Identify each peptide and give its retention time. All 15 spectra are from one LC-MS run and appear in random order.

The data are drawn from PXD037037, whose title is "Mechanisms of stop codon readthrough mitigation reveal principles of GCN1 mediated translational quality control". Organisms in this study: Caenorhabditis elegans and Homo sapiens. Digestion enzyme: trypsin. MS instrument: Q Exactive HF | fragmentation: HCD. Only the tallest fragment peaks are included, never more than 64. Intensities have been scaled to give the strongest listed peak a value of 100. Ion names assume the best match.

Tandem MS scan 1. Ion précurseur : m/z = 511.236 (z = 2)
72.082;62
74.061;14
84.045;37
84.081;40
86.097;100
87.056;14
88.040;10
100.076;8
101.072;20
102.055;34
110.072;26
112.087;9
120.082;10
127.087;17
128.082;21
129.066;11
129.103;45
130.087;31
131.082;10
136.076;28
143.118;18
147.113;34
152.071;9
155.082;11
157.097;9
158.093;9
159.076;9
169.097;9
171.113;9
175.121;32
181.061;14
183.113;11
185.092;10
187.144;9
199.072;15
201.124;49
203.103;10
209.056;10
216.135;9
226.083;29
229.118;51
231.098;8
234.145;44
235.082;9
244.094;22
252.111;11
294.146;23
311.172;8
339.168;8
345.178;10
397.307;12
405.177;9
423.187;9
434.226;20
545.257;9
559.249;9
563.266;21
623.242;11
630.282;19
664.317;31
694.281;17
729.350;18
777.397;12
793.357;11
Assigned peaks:
* 175.12 = y1 +R
* 623.24 = y5
* 694.28 = y6 +A
* 793.36 = y7 +V
* 229.12 = b2 +VE
* 158.09 = y1-NH3
* 559.25 = y5-CH4SO
* 630.28 = y6-CH4SO
* 729.35 = y7-CH4SO
* 201.12 = a2
* 72.08 = imm V
* 84.05 = imm E-H2O
* 88.04 = imm D
* 102.06 = imm E
* 112.09 = imm R-NH3
Likeliest peptide: VEVAGDM(ox)ER 98%
Eluted at 23.0 min

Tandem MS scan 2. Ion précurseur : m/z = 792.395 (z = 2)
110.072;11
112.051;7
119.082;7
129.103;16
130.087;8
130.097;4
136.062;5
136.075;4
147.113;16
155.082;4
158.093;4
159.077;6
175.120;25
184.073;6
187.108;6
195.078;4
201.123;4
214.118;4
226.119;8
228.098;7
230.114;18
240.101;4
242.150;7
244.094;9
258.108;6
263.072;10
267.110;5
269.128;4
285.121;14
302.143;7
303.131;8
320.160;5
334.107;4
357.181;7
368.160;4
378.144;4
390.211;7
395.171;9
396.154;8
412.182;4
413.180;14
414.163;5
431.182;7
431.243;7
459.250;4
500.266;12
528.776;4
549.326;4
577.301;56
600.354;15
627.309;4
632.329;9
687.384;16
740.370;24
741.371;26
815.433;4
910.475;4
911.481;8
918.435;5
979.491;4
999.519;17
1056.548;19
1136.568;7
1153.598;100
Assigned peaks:
* 175.12 = y1 +R
* 390.21 = y3 +SQ
* 600.35 = y5 +PI
* 687.38 = y6 +S
* 815.43 = y7 +Q
* 999.52 = y9 +PS
* 500.27 = y9^2+
* 1056.55 = y10 +G
* 528.78 = y10^2+
* 1153.60 = y11 +P
* 577.30 = y11^2+
* 303.13 = b4
* 431.18 = b5 +Q
* 158.09 = y1-NH3
* 1136.57 = y11-NH3
* 632.33 = y12-H2O^2+
* 184.07 = b3-H2O
* 285.12 = b4-H2O
* 413.18 = b5-H2O
* 414.16 = b5-NH3
* 155.08 = internal PG
* 159.08 = internal GT
* 201.12 = internal IS
* 226.12 = internal QP
* 230.11 = internal TQ
Likeliest peptide: GSGTQPGPSQSPISQR 99%
Eluted at 42.1 min

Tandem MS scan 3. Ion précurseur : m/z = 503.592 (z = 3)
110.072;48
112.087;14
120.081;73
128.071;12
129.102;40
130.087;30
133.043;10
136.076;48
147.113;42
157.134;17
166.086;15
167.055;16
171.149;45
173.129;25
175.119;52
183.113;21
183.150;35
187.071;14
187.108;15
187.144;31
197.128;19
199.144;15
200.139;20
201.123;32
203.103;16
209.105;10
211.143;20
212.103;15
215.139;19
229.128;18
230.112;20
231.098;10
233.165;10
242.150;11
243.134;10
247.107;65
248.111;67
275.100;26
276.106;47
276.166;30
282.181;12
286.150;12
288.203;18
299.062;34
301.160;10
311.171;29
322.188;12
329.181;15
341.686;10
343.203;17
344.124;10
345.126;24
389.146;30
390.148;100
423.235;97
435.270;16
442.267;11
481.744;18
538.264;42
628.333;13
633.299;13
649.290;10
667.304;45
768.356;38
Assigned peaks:
* 166.09 = y1 +F
* 322.19 = y2 +R
* 423.24 = y3 +T
* 538.26 = y4 +D
* 667.30 = y5 +E
* 768.36 = y6 +T
* 201.12 = b2 +VT
* 329.18 = b3 +Q
* 442.27 = b4 +L
* 628.33 = b6 +AD
* 649.29 = y5-H2O
* 183.11 = b2-H2O
* 311.17 = b3-H2O
* 173.13 = a2
* 112.09 = imm R-NH3
* 120.08 = imm F
Likeliest peptide: VTQLADITEDTRF 99%
Eluted at 121.1 min

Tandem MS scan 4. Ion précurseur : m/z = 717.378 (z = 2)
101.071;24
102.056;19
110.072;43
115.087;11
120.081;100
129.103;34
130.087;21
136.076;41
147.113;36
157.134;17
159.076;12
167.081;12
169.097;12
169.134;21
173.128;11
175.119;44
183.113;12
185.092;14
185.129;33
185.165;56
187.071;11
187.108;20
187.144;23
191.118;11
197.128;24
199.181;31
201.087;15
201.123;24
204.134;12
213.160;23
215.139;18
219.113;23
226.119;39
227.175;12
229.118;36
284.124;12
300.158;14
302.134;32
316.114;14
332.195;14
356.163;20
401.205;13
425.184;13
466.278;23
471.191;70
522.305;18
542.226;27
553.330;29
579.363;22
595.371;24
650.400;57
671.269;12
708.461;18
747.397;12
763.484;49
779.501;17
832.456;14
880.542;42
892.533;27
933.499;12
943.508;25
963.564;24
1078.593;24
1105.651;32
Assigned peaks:
* 147.11 = y1 +K
* 466.28 = y3 +YR
* 579.36 = y4 +I
* 650.40 = y5 +A
* 763.48 = y6 +I
* 892.53 = y7 +E
* 963.56 = y8 +A
* 1078.59 = y9 +D
* 356.16 = b3 +(pyro)-QML
* 471.19 = b4 +D
* 542.23 = b5 +A
* 671.27 = b6 +E
* 129.10 = y1-H2O
* 130.09 = y1-NH3
* 300.16 = internal LDA
* 316.11 = internal DAE
* 101.07 = imm Q
* 102.06 = imm E
* 136.08 = imm Y
Likeliest peptide: (pyro)-QMLDAEIAIYRK 99%
Eluted at 129.3 min

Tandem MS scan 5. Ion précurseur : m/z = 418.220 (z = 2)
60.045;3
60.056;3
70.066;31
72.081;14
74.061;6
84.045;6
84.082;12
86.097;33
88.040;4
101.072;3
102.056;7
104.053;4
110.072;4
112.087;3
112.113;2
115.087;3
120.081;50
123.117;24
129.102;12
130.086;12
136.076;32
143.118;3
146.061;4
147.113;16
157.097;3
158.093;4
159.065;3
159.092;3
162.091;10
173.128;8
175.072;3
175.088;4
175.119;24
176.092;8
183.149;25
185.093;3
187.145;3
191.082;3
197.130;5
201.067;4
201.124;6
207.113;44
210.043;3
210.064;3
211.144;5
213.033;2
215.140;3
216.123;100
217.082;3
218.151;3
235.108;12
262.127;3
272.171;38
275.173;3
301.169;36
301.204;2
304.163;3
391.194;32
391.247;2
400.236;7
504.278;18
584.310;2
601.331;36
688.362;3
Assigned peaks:
* 175.12 = y1 +R
* 304.16 = y2 +E
* 391.19 = y3 +S
* 504.28 = y4 +I
* 601.33 = y5 +P
* 301.17 = y5^2+
* 688.36 = y6 +S
* 235.11 = b2 +FS
* 158.09 = y1-NH3
* 584.31 = y5-NH3
* 207.11 = a2
* 157.10 = internal SP-CO
* 173.13 = internal IS-CO
* 183.15 = internal PI-CO
* 185.09 = internal SP
* 201.12 = internal IS
* 211.14 = internal PI
* 217.08 = internal SE
* 60.05 = imm S
* 70.07 = imm P
* 84.05 = imm E-H2O
* 86.10 = imm L/I
* 102.06 = imm E
* 112.09 = imm R-NH3
* 120.08 = imm F
Likeliest peptide: FSPISER 99%
Eluted at 47.4 min

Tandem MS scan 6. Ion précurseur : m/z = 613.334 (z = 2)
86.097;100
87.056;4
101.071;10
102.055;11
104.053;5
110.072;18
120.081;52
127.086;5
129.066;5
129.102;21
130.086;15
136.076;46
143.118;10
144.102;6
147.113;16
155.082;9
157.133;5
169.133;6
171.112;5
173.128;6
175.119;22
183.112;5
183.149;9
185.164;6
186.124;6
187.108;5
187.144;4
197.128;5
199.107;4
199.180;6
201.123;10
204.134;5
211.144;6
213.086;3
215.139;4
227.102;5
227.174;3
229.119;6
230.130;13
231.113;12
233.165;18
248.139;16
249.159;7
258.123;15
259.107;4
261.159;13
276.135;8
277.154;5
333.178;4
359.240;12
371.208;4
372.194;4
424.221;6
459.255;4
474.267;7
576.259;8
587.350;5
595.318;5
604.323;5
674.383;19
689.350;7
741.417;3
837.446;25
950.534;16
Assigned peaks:
* 175.12 = y1 +R
* 359.24 = y3 +LA
* 474.27 = y4 +D
* 587.35 = y5 +I
* 674.38 = y6 +S
* 837.45 = y7 +Y
* 950.53 = y8 +I
* 276.14 = b2 +QF
* 258.12 = b2-H2O
* 259.11 = b2-NH3
* 371.21 = b3-H2O
* 372.19 = b3-NH3
* 101.07 = a1
* 248.14 = a2
* 604.32 = p-H2O^2+
* 173.13 = internal SI-CO
* 183.11 = internal SI-H2O
* 201.12 = internal SI
* 229.12 = internal ID
* 249.16 = internal IY-CO
* 277.15 = internal IY
* 86.10 = imm L/I
* 120.08 = imm F
* 136.08 = imm Y
Likeliest peptide: QFIYSIDLAR 99%
Probably mixed in: FLYLLGADEGK, 2+, precursor 613.33. Ions: y1 147.11, y2 204.13, b2 261.16, y3 333.18, b3 424.22, y6 576.26, y7 689.35
Eluted at 126.4 min

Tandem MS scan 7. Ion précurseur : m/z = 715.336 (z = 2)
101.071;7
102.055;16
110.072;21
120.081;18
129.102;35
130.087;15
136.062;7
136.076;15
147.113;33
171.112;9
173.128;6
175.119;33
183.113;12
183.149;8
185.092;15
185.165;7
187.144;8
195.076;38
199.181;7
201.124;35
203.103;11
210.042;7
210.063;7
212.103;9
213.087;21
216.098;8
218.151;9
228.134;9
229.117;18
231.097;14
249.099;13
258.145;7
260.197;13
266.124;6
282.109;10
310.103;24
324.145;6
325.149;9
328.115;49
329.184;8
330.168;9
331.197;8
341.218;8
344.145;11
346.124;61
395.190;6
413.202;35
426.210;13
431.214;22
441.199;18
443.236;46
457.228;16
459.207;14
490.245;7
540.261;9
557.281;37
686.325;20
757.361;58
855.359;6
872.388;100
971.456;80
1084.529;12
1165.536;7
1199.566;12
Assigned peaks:
* 175.12 = y1 +R
* 443.24 = y4 +PNG
* 557.28 = y5 +N
* 686.33 = y6 +E
* 757.36 = y7 +A
* 872.39 = y8 +D
* 971.46 = y9 +V
* 1084.53 = y10 +I
* 1199.57 = y11 +D
* 231.10 = b2 +ET
* 346.12 = b3 +D
* 459.21 = b4 +I
* 426.21 = y4-NH3
* 213.09 = b2-H2O
* 328.12 = b3-H2O
* 441.20 = b4-H2O
* 540.26 = b5-H2O
* 102.06 = a1
* 203.10 = a2
* 431.21 = a4
* 201.12 = internal DI-CO
* 212.10 = internal NP
* 229.12 = internal DI
* 330.17 = internal TDI
Likeliest peptide: ETDIVDAENPNGR 99%
Eluted at 51.7 min

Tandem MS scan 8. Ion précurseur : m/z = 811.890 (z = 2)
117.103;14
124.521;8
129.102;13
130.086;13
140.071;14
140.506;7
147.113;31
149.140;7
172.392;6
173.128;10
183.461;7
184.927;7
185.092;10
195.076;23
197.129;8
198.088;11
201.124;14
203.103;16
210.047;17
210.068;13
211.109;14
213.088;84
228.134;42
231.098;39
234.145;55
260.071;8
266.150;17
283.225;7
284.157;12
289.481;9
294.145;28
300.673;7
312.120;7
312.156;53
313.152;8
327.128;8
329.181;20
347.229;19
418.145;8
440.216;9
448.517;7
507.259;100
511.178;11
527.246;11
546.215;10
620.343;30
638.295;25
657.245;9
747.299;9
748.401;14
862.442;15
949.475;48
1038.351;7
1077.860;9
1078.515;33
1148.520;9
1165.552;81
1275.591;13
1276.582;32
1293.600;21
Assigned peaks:
* 147.11 = y1 +K
* 234.15 = y2 +S
* 347.23 = y3 +L
* 507.26 = y4 +C(cam)
* 620.34 = y5 +I
* 748.40 = y6 +Q
* 862.44 = y7 +N
* 949.48 = y8 +S
* 1078.52 = y9 +E
* 1165.55 = y10 +S
* 1293.60 = y11 +Q
* 231.10 = b2 +ET
* 129.10 = y1-H2O
* 130.09 = y1-NH3
* 1148.52 = y10-NH3
* 1275.59 = y11-H2O
* 1276.58 = y11-NH3
* 213.09 = b2-H2O
* 312.16 = b3-H2O
* 440.22 = b4-H2O
* 527.25 = b5-H2O
* 203.10 = a2
* 173.13 = internal TV-CO
* 201.12 = internal TV
* 228.13 = internal VQ
* 329.18 = internal TVQ
Likeliest peptide: ETVQSESNQIC(cam)LSK 99%
Eluted at 62.0 min

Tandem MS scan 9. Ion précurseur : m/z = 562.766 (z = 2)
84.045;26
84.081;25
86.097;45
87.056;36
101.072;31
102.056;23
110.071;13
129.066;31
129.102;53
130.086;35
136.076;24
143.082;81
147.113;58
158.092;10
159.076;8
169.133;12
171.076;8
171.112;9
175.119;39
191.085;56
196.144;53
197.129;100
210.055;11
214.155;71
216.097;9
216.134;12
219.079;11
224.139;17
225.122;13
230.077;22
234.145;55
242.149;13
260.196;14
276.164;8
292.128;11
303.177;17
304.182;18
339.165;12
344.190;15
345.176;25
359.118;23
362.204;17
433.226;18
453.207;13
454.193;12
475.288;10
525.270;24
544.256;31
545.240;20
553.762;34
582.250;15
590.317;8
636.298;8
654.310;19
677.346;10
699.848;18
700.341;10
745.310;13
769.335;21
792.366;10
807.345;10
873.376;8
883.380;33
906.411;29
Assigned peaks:
* 147.11 = y1 +K
* 234.15 = y2 +S
* 362.20 = y3 +Q
* 525.27 = y4 +Y
* 654.31 = y5 +E
* 769.34 = y6 +D
* 883.38 = y7 +N
* 242.15 = b2 +QI
* 129.10 = y1-H2O
* 130.09 = y1-NH3
* 216.13 = y2-H2O
* 344.19 = y3-H2O
* 345.18 = y3-NH3
* 636.30 = y5-H2O
* 224.14 = b2-H2O
* 225.12 = b2-NH3
* 339.17 = b3-NH3
* 453.21 = b4-H2O
* 454.19 = b4-NH3
* 582.25 = b5-H2O
* 745.31 = b6-H2O
* 873.38 = b7-H2O
* 101.07 = a1
* 214.16 = a2
* 553.76 = p-H2O^2+
* 216.10 = internal QS
* 230.08 = internal ND
* 292.13 = internal YQ
* 359.12 = internal NDE
* 84.05 = imm E-H2O
* 84.08 = imm K-NH3
* 86.10 = imm L/I
* 87.06 = imm N
* 102.06 = imm E
* 136.08 = imm Y
Likeliest peptide: QINDEYQSK 99%
Eluted at 23.4 min

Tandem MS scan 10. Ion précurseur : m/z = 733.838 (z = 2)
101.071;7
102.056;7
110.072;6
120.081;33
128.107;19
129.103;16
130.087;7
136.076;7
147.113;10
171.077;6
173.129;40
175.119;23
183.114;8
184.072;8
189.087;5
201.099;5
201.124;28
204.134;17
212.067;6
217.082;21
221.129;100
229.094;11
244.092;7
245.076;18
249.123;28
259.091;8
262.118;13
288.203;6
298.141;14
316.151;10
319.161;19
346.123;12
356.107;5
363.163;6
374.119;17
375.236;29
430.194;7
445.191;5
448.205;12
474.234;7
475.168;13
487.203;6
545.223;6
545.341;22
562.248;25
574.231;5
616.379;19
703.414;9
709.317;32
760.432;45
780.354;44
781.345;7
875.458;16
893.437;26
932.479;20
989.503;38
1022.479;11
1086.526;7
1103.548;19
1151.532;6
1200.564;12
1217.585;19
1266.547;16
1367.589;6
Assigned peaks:
* 147.11 = y1 +K
* 204.13 = y2 +G
* 319.16 = y3 +D
* 448.21 = y4 +E
* 562.25 = y5 +N
* 709.32 = y6 +F
* 780.35 = y7 +A
* 893.44 = y8 +L
* 1022.48 = y9 +E
* 1151.53 = y10 +E
* 1266.55 = y11 +D
* 1367.59 = y12 +T
* 201.12 = b2 +VT
* 316.15 = b3 +D
* 445.19 = b4 +E
* 574.23 = b5 +E
* 129.10 = y1-H2O
* 130.09 = y1-NH3
* 430.19 = y4-H2O
* 545.22 = y5-NH3
* 183.11 = b2-H2O
* 298.14 = b3-H2O
* 173.13 = a2
* 346.12 = internal TDE
* 356.11 = internal DEE-H2O
* 374.12 = internal DEE
* 475.17 = internal TDEE
* 487.20 = internal DEEL
* 102.06 = imm E
* 120.08 = imm F
Likeliest peptide: VTDEELAFNEDGK 99%
Eluted at 74.5 min

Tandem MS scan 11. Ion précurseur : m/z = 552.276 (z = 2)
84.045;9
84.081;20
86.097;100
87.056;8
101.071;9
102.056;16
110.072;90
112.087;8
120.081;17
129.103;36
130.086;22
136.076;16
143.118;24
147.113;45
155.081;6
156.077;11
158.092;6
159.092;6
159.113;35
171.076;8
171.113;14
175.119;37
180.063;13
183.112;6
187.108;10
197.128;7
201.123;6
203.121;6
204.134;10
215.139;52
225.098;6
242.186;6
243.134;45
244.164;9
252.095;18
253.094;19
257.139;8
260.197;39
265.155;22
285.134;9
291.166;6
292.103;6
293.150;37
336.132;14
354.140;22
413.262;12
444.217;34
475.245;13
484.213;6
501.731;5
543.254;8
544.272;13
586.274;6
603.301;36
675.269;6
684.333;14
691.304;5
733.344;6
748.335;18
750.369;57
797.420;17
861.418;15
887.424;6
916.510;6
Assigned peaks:
* 147.11 = y1 +K
* 544.27 = y5
* 691.30 = y6 +M(ox)
* 748.34 = y7 +G
* 861.42 = y8 +I
* 243.13 = b2 +IE
* 129.10 = y1-H2O
* 130.09 = y1-NH3
* 684.33 = y7-CH4SO
* 797.42 = y8-CH4SO
* 215.14 = a2
* 84.05 = imm E-H2O
* 84.08 = imm K-NH3
* 86.10 = imm L/I
* 87.06 = imm N
* 102.06 = imm E
Likeliest peptide: IEIGM(ox)GPNEK 99%
Probably mixed in: TDHFQWNR, 2+, precursor 552.26. Ions: y1 175.12, b3 354.14, y3 475.25, y4 603.30, y5 750.37, y6 887.42
Eluted at 44.5 min

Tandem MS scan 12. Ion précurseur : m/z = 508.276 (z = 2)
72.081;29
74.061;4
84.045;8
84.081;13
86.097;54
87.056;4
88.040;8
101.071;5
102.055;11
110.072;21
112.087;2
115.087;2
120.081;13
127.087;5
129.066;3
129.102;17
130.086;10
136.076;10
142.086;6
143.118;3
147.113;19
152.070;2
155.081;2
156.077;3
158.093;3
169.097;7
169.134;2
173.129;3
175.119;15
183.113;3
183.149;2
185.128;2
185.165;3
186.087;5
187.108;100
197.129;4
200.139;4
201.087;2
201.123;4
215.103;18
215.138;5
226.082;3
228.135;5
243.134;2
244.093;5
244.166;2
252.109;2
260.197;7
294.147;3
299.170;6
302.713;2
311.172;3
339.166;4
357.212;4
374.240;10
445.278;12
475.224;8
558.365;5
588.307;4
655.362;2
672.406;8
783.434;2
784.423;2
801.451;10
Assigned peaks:
* 147.11 = y1 +K
* 260.20 = y2 +I
* 374.24 = y3 +N
* 445.28 = y4 +A
* 558.37 = y5 +L
* 672.41 = y6 +N
* 801.45 = y7 +E
* 215.10 = b2 +DV
* 129.10 = y1-H2O
* 130.09 = y1-NH3
* 357.21 = y3-NH3
* 783.43 = y7-H2O
* 784.42 = y7-NH3
* 88.04 = a1
* 187.11 = a2
* 158.09 = internal AN-CO
* 185.13 = internal LA
* 186.09 = internal AN
* 200.14 = internal NL-CO
* 226.08 = internal EN-H2O
* 228.14 = internal NL
* 244.09 = internal EN
* 299.17 = internal NLA
* 72.08 = imm V
* 84.05 = imm E-H2O
* 84.08 = imm K-NH3
* 86.10 = imm L/I
* 87.06 = imm N
* 102.06 = imm E
Likeliest peptide: DVENLANIK 99%
Eluted at 75.1 min

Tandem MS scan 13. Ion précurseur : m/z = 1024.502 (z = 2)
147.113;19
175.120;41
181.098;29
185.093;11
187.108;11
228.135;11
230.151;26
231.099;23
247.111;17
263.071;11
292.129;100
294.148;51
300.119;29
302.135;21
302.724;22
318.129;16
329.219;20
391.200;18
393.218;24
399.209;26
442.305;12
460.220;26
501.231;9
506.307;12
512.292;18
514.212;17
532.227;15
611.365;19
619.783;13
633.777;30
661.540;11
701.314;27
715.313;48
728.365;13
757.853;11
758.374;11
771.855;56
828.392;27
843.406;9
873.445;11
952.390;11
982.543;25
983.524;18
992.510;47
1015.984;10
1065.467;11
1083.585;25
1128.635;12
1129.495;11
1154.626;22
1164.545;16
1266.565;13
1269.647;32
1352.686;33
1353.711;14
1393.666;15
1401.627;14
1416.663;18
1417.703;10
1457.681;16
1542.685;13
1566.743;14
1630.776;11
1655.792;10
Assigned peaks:
* 147.11 = y1 +K
* 294.15 = y2 +M(ox)
* 393.22 = y3 +V
* 506.31 = y4 +L
* 1457.68 = y12
* 292.13 = b2 +YQ
* 391.20 = b3 +V
* 728.37 = b6 +SIH
* 843.41 = b7 +D
* 1129.50 = b10 +NGD
* 1266.57 = b11 +H
* 633.78 = b11^2+
* 715.31 = b12^2+ +Y
* 1542.69 = b13 +L
* 771.86 = b13^2+
* 1655.79 = b14 +L
* 828.39 = b14^2+
* 230.15 = y2-CH4SO
* 329.22 = y3-CH4SO
* 442.31 = y4-CH4SO
* 460.22 = b4-H2O
* 1015.98 = p-NH3^2+
Likeliest peptide: YQVSIHDNGDHYLLVM(ox)K 99%
Eluted at 89.6 min

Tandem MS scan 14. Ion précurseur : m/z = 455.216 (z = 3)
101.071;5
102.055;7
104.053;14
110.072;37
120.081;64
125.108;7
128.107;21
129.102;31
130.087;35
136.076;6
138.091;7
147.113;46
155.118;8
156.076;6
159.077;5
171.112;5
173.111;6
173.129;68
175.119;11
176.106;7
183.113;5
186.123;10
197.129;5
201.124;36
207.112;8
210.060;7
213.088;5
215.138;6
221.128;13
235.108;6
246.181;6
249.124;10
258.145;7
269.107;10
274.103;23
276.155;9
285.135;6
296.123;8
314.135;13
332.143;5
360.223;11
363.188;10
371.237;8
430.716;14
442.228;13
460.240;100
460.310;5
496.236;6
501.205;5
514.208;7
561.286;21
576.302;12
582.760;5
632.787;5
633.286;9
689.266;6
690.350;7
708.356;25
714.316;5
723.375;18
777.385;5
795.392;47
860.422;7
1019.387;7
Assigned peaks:
* 147.11 = y1 +K
* 246.18 = y2 +V
* 360.22 = y3 +N
* 576.30 = y5 +TD
* 723.38 = y6 +F
* 860.42 = y7 +H
* 430.72 = y7^2+
* 496.24 = y8^2+ +M
* 632.79 = y11^2+ +TGD
* 201.12 = b2 +VT
* 258.15 = b3 +G
* 129.10 = y1-H2O
* 130.09 = y1-NH3
* 183.11 = b2-H2O
* 173.13 = a2
* 159.08 = internal TG
* 221.13 = internal FT-CO
* 249.12 = internal FT
* 269.11 = internal MH
* 274.10 = internal TGD
* 285.14 = internal HF
* 104.05 = imm M
* 110.07 = imm H
* 120.08 = imm F
Likeliest peptide: VTGDMHFTDNVK 99%
Eluted at 57.0 min

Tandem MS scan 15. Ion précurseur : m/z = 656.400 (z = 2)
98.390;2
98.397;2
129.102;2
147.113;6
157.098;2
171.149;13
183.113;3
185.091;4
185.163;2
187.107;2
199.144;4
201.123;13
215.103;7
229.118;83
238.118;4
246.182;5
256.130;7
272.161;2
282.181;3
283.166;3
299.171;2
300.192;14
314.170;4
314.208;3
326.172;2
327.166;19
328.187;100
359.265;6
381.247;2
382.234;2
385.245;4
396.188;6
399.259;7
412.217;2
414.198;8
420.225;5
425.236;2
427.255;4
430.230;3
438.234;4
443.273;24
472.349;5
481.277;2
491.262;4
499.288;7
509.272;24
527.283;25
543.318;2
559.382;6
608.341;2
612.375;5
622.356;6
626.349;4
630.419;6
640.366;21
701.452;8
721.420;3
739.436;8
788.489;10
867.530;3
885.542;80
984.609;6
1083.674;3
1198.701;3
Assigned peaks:
* 147.11 = y1 +K
* 246.18 = y2 +V
* 359.27 = y3 +I
* 472.35 = y4 +L
* 559.38 = y5 +S
* 630.42 = y6 +A
* 701.45 = y7 +A
* 788.49 = y8 +S
* 885.54 = y9 +P
* 443.27 = y9^2+
* 984.61 = y10 +V
* 1083.67 = y11 +V
* 1198.70 = y12 +D
* 229.12 = b2 +ID
* 328.19 = b3 +V
* 427.26 = b4 +V
* 129.10 = y1-H2O
* 867.53 = y9-H2O
* 201.12 = a2
* 300.19 = a3
* 399.26 = a4
* 157.10 = internal PS-CO
* 171.15 = internal VV-CO
* 185.09 = internal PS
* 187.11 = internal DV-CO
* 199.14 = internal VV
* 215.10 = internal DV
* 238.12 = internal PSA-H2O
* 256.13 = internal PSA
* 272.16 = internal ASL
* 314.17 = internal DVV
* 314.21 = internal SLI
* 327.17 = internal PSAA
* 385.25 = internal ASLI
* 414.20 = internal PSAAS
* 527.28 = internal PSAASL
Likeliest peptide: IDVVPSAASLIVK 99%
Eluted at 139.2 min